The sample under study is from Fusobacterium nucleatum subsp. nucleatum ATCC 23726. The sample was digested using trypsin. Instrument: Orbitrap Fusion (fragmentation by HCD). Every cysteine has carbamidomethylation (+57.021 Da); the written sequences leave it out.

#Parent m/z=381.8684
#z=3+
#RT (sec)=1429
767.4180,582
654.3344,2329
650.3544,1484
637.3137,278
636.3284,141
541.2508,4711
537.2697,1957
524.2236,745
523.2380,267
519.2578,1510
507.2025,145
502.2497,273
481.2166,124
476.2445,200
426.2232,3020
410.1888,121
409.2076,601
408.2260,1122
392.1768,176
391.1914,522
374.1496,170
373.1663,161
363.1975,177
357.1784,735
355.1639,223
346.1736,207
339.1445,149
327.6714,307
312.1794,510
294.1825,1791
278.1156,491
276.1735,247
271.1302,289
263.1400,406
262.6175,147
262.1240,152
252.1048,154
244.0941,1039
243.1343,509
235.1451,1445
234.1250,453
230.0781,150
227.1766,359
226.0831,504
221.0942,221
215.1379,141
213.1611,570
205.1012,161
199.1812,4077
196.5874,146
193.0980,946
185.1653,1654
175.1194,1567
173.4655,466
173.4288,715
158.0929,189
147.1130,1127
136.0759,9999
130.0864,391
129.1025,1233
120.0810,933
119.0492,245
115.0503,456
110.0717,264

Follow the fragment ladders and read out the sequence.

With a charge of 3+, the precursor at m/z 381.8684 amounts to 1142.583 Da as a neutral molecule.

y-ion ladder, read starting at the C-terminus, from H2O plus a proton (19.018):
y1 175.1194: +156.1016 = R
y2 312.1794: +137.0600 = H
y3 426.2232: +114.0438 = N
y4 541.2508: +115.0276 = tentatively D
y5 654.3344: +113.0836 = L/I
y6 767.4180: +113.0836 = L/I
The whole peptide (MH+) lies 376.17 above the last y ion, matching an open gap

Reading from the N-terminal end, the b series starts at a proton (1.007):
b ion 115.0503: +114.0430 = tentatively N, or G + G
b ion 278.1156: +163.0653 = Y

Joining the ladders at b 278.1156 and y 767.4180: 99.06 = V

So far the sequence reads {114.0430}YVLL{115.0276}NHR, with masses in place of the unread parts. L stands for leucine or isoleucine, which have the same mass.

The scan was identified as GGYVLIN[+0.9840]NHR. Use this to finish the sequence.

114.0430 = GG (calculated 114.043)
115.0276 = N[+0.9840] (calculated 115.027)
Calculated mass 1142.583 Da; observed 1142.583 Da.

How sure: 0.98
Peaks accounted for: y1 +R = 175.1194; y2 +H = 312.1794; y3 +N = 426.2232; y4 +N[+0.9840] = 541.2508; y4^2 = 271.1302; y5 +I = 654.3344; y5^2 = 327.6714; y6 +L = 767.4180; b2 +GG = 115.0503; b3 +Y = 278.1156; y1-NH3 = 158.0929; y3-NH3^2 = 205.1012; y4-H2O = 523.2380; y4-NH3 = 524.2236; y4-NH3^2 = 262.6175; y5-NH3 = 637.3137; b9-H2O^2 = 476.2445; internal VL-CO = 185.1653; internal GY-CO = 193.0980; internal LI-CO = 199.1812; internal VL = 213.1611; internal GY = 221.0942; internal LI = 227.1766; internal N[+0.9840]N = 230.0781; internal YV-CO = 235.1451; internal YV = 263.1400; H immonium = 110.0717; Y immonium = 136.0759